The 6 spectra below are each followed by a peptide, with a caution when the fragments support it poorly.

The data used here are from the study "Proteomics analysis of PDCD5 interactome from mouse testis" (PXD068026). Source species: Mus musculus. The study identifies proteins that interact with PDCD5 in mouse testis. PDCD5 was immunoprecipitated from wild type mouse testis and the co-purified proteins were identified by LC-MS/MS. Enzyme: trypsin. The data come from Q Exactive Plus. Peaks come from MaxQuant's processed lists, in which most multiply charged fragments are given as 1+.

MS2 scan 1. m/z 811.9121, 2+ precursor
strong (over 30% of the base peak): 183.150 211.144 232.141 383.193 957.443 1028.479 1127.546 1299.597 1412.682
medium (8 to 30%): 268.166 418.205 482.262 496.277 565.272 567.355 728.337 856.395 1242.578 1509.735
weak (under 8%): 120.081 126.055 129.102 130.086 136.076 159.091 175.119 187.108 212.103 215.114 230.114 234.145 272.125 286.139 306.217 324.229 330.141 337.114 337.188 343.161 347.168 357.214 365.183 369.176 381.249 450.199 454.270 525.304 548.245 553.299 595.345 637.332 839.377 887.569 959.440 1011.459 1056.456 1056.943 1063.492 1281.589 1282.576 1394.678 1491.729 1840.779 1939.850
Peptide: LPIGDVATQYFAD[Carbamidomethyl]R
Chance of being right: 0.40
Close rivals: something unlisted (prob. 0.60)
Interpreted peaks: 175.12 is y1; 347.17 is y2; 418.21 is y3; 565.27 is y4; 728.34 is y5; 856.40 is y6; 957.44 is y7; 1028.48 is y8; 1127.55 is y9; 1242.58 is y10; 1299.60 is y11; 1412.68 is y12; 1509.74 is y13; 211.14 is b2; 324.23 is b3; 381.25 is b4; 496.28 is b5; 595.35 is b6; 330.14 is y2-NH3; 548.25 is y4-NH3; 839.38 is y6-NH3; 1011.46 is y8-NH3; 1281.59 is y11-H2O; 1282.58 is y11-NH3; 1394.68 is y12-H2O; 1491.73 is y13-H2O; 306.22 is b3-H2O; 183.15 is a2; 212.10 is int. TQ-H2O; 230.11 is int. TQ; 268.17 is int. PIG; 272.13 is int. GDV; 286.14 is int. IGD; 343.16 is int. GDVA; 383.19 is int. PIGD; 482.26 is int. PIGDV; 553.30 is int. PIGDVA; 120.08 is F immonium; 136.08 is Y immonium

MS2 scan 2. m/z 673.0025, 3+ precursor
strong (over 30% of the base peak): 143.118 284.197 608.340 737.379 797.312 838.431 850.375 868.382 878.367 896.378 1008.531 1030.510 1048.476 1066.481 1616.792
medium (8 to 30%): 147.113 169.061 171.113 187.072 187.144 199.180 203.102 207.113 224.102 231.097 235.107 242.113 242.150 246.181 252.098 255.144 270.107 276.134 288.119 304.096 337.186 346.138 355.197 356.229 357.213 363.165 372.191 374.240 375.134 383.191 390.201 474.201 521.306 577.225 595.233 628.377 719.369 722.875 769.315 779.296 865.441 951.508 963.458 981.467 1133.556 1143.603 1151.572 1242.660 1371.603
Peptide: EGTIGDMAVLGITESFQVK with a sodium ion in place of a proton (+21.982 Da) (unlocalised)
Chance of being right: 0.90
Protein: T-complex protein 1 subunit beta (Cct2, P80314); Organism: Mus musculus
Interpreted peaks: 147.11 is y1; 246.18 is y2; 374.24 is y3; 521.31 is y4; 608.34 is y5; 737.38 is y6; 838.43 is y7; 951.51 is y8; 1008.53 is y9; 1616.79 is y15; 865.44 is y16^2+; 187.07 is b2; 288.12 is b3; 595.23 is b6; 797.31 is b8; 896.38 is b9; 1066.48 is b11; 356.23 is y3-H2O; 357.21 is y3-NH3; 719.37 is y6-H2O; 169.06 is b2-H2O; 270.11 is b3-H2O; 383.19 is b4-H2O; 577.23 is b6-H2O; 779.30 is b8-H2O; 878.37 is b9-H2O; 1048.48 is b11-H2O; 769.32 is a8; 868.38 is a9; 143.12 is int. IG-CO; 171.11 is int. IG; 203.10 is int. TE-CO; 207.11 is int. SF-CO; 231.10 is int. TE; 235.11 is int. SF; 276.13 is int. FQ; 284.20 is int. AVL; 363.17 is int. SFQ

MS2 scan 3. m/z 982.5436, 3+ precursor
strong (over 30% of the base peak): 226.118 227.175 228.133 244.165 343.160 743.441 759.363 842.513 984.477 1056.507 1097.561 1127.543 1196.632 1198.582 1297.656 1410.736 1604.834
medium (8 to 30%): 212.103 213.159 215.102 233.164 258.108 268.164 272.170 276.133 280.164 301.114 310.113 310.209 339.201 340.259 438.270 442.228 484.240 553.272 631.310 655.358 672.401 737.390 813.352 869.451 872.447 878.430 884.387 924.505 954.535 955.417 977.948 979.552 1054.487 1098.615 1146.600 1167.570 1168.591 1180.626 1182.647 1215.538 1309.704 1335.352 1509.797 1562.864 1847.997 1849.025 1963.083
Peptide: ILLPVASEFQPQLVLVAAGFDALHGDPK
Chance of being right: 0.90
Calculated mass: 2944.6062 Da; Protein: Protein deacetylase HDAC6 (Hdac6, Q9Z2V5); Organism: Mus musculus; Stretches of unproven order: P4-Q10, P11-L13, G19-D21, A22-L23, H24-D26, P27-K28
Interpreted peaks: 244.17 is y2; 553.27 is y5; 737.39 is y7; 1056.51 is y10; 1127.54 is y11; 1198.58 is y12; 1297.66 is y13; 1410.74 is y14; 1509.80 is y15; 1848.00 is y18; 924.51 is y18^2+; 869.45 is y25^3+; 227.18 is b2; 340.26 is b3; 1098.62 is b10; 268.16 is int. PVA; 276.13 is int. AGF; 310.11 is int. HGD; 339.20 is int. PQL; 438.27 is int. PQLV; 484.24 is int. PVASE; 631.31 is int. PVASEF

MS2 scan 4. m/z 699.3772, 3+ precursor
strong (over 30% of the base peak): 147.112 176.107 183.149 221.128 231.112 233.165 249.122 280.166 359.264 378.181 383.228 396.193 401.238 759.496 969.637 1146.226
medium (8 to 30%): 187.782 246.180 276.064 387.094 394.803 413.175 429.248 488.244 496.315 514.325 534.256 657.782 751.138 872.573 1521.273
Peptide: FTFIEDC[Carbamidomethyl]VNPLSVTLLVK via the M+1 peak
Chance of being right: 0.90
Calculated mass: 2094.1071 Da; Protein: T-complex protein 1 subunit zeta-2 (Cct6b, Q61390); Organism: Mus musculus; Stretches of unproven order: F1-T2, I4-N9, S12-L15
Interpreted peaks: 147.11 is y1; 246.18 is y2; 359.26 is y3; 759.50 is y7; 872.57 is y8; 969.64 is y9; 249.12 is b2; 396.19 is b3; 231.11 is b2-H2O; 378.18 is b3-H2O; 221.13 is a2; 276.06 is int. DC[Carbamidomethyl]; 401.24 is int. LSVT

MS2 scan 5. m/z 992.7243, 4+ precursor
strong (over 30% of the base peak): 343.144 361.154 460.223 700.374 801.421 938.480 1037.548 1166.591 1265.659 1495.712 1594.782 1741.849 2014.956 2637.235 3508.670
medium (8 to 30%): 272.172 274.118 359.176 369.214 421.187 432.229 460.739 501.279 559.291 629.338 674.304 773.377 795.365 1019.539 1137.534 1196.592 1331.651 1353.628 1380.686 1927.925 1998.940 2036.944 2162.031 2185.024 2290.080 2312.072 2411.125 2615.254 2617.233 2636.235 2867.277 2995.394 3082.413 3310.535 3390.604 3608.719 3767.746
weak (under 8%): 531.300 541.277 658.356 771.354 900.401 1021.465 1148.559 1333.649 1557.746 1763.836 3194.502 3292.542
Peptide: not identified

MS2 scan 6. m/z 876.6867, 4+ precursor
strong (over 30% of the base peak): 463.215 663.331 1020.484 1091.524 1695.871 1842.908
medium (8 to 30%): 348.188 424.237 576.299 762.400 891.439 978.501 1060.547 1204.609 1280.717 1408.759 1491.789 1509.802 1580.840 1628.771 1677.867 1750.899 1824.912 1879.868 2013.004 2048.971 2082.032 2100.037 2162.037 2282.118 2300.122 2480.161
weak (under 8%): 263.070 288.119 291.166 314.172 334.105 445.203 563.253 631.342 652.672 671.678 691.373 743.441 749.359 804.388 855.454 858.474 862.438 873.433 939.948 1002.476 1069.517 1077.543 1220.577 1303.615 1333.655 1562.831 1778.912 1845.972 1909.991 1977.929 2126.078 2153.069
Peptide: TIGTKPVAHIDQFTADM[Oxidation]LGSAELAEEVSLN[Deamidated]GSGK
Chance of being right: 0.99
Calculated mass: 3502.7137 Da; Protein: T-complex protein 1 subunit delta (Cct4, P80315); Organism: Mus musculus; Stretches of unproven order: T1-F13, S32-K34
Interpreted peaks: 291.17 is y3; 348.19 is y4; 463.22 is y5; 576.30 is y6; 663.33 is y7; 762.40 is y8; 891.44 is y9; 1020.48 is y10; 1091.52 is y11; 1204.61 is y12; 1333.66 is y13; 1408.76 is b13; 1509.80 is b14; 1580.84 is b15; 1695.87 is b16; 1842.91 is b17; 978.50 is b18^2+; 652.67 is b18^3+; 2013.00 is b19; 671.68 is b19^3+; 2100.04 is b20; 2300.12 is b22; 445.20 is y5-H2O; 873.43 is y9-H2O; 1002.48 is y10-H2O; 1491.79 is b14-H2O; 1562.83 is b15-H2O; 1677.87 is b16-H2O; 1778.91 is b17-CH4SO; 1824.91 is b17-H2O; 2082.03 is b20-H2O; 2153.07 is b21-H2O; 2282.12 is b22-H2O; 263.07 is int. DM[Oxidation]; 288.12 is int. TAD; 314.17 is int. AEL; 334.11 is int. ADM[Oxidation]